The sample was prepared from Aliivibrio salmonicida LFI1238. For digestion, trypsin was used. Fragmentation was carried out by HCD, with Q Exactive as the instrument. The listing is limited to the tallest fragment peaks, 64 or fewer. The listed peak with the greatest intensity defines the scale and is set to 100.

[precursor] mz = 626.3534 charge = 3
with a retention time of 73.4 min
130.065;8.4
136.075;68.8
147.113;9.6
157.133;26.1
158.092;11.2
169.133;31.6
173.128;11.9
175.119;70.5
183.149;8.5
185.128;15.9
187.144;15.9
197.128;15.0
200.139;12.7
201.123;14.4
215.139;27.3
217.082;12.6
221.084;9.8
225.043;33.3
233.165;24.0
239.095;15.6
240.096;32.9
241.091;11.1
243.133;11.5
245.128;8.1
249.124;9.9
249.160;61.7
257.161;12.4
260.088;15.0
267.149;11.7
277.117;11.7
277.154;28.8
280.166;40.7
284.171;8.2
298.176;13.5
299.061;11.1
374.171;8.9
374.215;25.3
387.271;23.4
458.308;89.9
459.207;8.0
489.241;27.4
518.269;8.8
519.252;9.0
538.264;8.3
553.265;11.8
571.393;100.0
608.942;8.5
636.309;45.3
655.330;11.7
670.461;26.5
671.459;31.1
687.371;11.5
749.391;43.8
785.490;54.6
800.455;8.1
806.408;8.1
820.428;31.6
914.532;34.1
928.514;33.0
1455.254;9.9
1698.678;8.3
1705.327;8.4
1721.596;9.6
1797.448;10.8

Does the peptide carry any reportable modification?
No modification to report.

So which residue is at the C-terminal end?
Arginine, written R.

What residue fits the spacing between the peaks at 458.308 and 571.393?
Gap 113.085: leucine or isoleucine (L/I), residue mass 113.084.

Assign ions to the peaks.
175.12 y1 | 387.27 y3 | 458.31 y4 | 571.39 y5 | 670.46 y6 | 785.49 y7 | 914.53 y8 | 277.15 b2 | 553.27 b4 | 749.39 b6 | 158.09 y1-NH3 | 257.16 y2-NH3 | 249.16 a2 | 157.13 LA-CO internal | 169.13 PV-CO internal | 173.13 VT-CO internal | 185.13 LA internal | 187.14 TL-CO internal | 197.13 PV internal | 201.12 VT internal | 215.14 TL internal | 243.13 LE internal | 249.12 FE-CO internal | 277.12 FE internal | 280.17 PVT-H2O internal | 298.18 PVT internal | 374.17 FEP internal | 459.21 TLED internal | 655.33 PVTLED internal | 136.08 Y immonium

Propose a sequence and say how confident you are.
LYFEPVTLEDVLAIVR
Posterior probability: 0.99
Could also be: nothing close